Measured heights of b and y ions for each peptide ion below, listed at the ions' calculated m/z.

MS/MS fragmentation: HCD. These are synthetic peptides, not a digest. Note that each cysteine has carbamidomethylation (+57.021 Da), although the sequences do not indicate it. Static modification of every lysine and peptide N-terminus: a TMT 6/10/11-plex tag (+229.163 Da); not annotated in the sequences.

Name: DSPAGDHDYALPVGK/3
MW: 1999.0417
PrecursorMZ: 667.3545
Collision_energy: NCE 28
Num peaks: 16
315.2128 110 y4++
371.7549 20 y5++
376.2757 50 y1
433.2972 110 y2
455.2168 50 b7++
512.7303 420 b8++
532.3656 40 y3
594.2620 350 b9++
629.4184 949 y4
629.7805 999 b10++
686.3226 450 b11++
742.5024 110 y5
772.3675 50 b6
813.5396 50 y6
976.6029 20 y7
1371.6378 20 b11

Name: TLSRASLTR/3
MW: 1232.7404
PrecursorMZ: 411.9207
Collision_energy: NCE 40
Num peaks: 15
175.1190 999 y1
276.1666 120 y2
331.2179 370 b1
344.2212 90 b4++
352.2141 20 y6++
379.7397 40 b5++
389.2507 90 y3
395.7301 30 y7++
423.2558 150 b6++
444.3019 240 b2
452.2722 190 y8++
476.2827 240 y4
479.7978 20 b7++
531.3340 120 b3
547.3198 270 y5

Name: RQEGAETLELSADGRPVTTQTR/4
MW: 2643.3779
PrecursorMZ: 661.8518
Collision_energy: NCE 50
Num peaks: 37
175.1190 949 y1
193.6393 130 b1++
257.6686 80 b2++
276.1666 150 y2
322.1899 320 b3++
350.7006 250 b4++
386.2192 250 b5++
386.2713 290 b1
401.7245 40 y7++
404.2252 110 y3
450.7405 869 b6++
501.2643 659 b7++
505.2729 170 y4
508.2858 370 y9++
514.3299 60 b2
557.8063 230 b8++
565.7993 30 y10++
601.3178 60 y11++
606.3206 450 y5
622.3276 340 b9++
643.3725 150 b3
644.8339 30 y12++
647.3394 20 b16+++
678.8697 30 b10++
680.3621 30 b17+++
700.3940 170 b4
701.3759 120 y13++
705.3890 200 y6
722.3857 20 b11++
765.8972 20 y14++
771.4311 150 b5
802.4418 999 y7
815.4177 40 b13++
900.4736 300 b6
1001.5214 160 b7
1070.5635 50 b18++
1243.6479 50 b9

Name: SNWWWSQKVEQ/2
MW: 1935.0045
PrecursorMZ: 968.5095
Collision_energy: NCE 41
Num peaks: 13
147.0764 30 y1
317.2022 440 b1
431.2452 999 b2
617.3245 769 b3
732.4453 250 y4
781.4194 180 b8++
803.4038 450 b4
860.5039 80 y5
947.5359 210 y6
989.4831 190 b5
1076.5151 50 b6
1133.6152 120 y7
1204.5737 50 b7

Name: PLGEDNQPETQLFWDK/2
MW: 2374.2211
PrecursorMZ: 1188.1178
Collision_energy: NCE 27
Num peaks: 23
376.2757 999 y1
440.3070 190 b2
491.3027 230 y2
497.3285 60 b3
626.3711 140 b4
677.3820 250 y3
741.3980 529 b5
824.4504 180 y4
855.4410 100 b6
937.5345 90 y5
983.4995 430 b7
1065.5930 40 y6
1166.6407 130 y7
1209.5948 70 b9
1310.6426 30 b10
1392.7361 200 y9
1438.7012 40 b11
1520.7947 20 y10
1551.7853 40 b12
1634.8376 80 y11
1698.8536 20 b13
1749.8645 10 y12
1999.9598 20 b15

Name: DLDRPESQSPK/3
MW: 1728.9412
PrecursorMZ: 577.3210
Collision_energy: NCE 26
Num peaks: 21
237.1679 80 y2++
280.6839 50 y3++
345.1971 200 b1
365.2083 420 b4++
376.2757 70 y1
458.2812 40 b2
473.3285 450 y2
478.2560 420 b6++
501.2769 140 y7++
521.7720 100 b7++
560.3605 320 y3
573.3082 559 b3
579.3275 999 y8++
585.8013 200 b8++
629.3173 250 b9++
636.8409 90 y9++
688.4191 130 y4
693.3829 450 y10++
729.4092 60 b4
775.4511 240 y5
1001.5465 200 y7

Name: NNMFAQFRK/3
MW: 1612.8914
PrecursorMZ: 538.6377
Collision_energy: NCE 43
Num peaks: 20
266.6920 10 y2++
340.2263 30 y3++
344.2131 230 b1
376.2757 599 y1
404.2556 20 y4++
439.7741 50 y5++
458.2561 999 b2
513.3083 90 y6++
532.3768 20 y2
578.8286 50 y7++
589.2966 629 b3
619.8187 30 b8++
635.8500 70 y8++
679.4453 20 y3
736.3650 290 b4
807.4021 140 b5
878.5410 50 y5
935.4606 70 b6
1025.6094 50 y6
1156.6499 10 y7

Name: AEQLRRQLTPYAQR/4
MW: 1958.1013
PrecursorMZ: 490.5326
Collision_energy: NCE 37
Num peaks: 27
175.1190 360 y1
301.2073 60 b1
303.1775 70 y2
317.6690 280 y5++
328.5364 120 b6+++
368.1928 30 y6++
371.2226 70 b7+++
374.2146 310 y3
408.9173 50 b8+++
414.2505 30 b5++
430.2499 160 b2
442.5999 170 b9+++
492.3010 180 b6++
510.6268 100 y12+++
529.3052 230 b11+++
537.2780 340 y4
552.9843 190 b12+++
553.6411 90 y13+++
556.3303 30 b7++
558.3085 90 b3
566.8147 20 y9++
595.6705 180 b13+++
634.3307 999 y5
735.3784 60 y6
793.4542 20 b11++
828.9728 30 b12++
848.4625 30 y7

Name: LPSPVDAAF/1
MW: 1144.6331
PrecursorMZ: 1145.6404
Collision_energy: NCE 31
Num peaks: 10
343.2543 769 b1
440.3070 70 b2
527.3391 380 b3
619.3086 250 y6
706.3406 30 y7
723.4603 180 b5
803.3934 450 y8
838.4872 999 b6
909.5243 280 b7
980.5614 280 b8

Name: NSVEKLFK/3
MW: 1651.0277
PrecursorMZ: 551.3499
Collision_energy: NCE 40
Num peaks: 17
344.2131 599 b1
376.2757 859 y1
431.2452 569 b2
497.3467 559 y4++
508.8107 480 b5++
523.3442 999 y2
530.3136 410 b3
561.8680 320 y5++
565.3527 360 b6++
611.4022 210 y6++
636.4282 649 y3
638.8869 250 b7++
654.9182 470 y7++
659.3562 659 b4
993.6861 70 y4
1016.6141 50 b5
1129.6981 50 b6

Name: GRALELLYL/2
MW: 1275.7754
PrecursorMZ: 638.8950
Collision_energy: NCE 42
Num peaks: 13
132.1019 50 y1
295.1652 160 y2
314.2106 40 b4++
378.7319 999 b5++
435.2740 390 b6++
443.2928 30 b2
491.8160 180 b7++
514.3299 10 b3
573.3477 20 b8++
627.4139 20 b4
756.4565 220 b5
869.5406 120 b6
982.6247 50 b7

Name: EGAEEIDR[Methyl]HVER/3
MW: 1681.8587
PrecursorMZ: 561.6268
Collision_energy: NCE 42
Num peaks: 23
175.1190 999 y1
270.6481 210 y4++
304.1616 170 y2
355.7065 450 y5++
359.2128 300 b1
403.2299 280 y3
413.2199 50 y6++
416.2343 200 b2
469.7620 170 y7++
487.2714 330 b3
534.2833 140 y8++
540.2889 569 y4
572.2958 210 b8++
598.8046 40 y9++
616.3140 509 b4
640.8253 200 b9++
662.8339 110 y11++
690.3595 110 b10++
710.4056 50 y5
745.3566 519 b5
754.8807 170 b11++
858.4406 100 b6
973.4676 220 b7

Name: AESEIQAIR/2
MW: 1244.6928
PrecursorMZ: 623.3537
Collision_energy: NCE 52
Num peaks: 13
175.1190 999 y1
288.2030 110 y2
301.2073 320 b1
359.2401 110 y3
430.2499 460 b2
487.2987 50 y4
517.2819 420 b3
646.3245 999 b4
729.4254 10 y6
759.4086 140 b5
816.4574 40 y7
887.4672 50 b6
945.5000 10 y8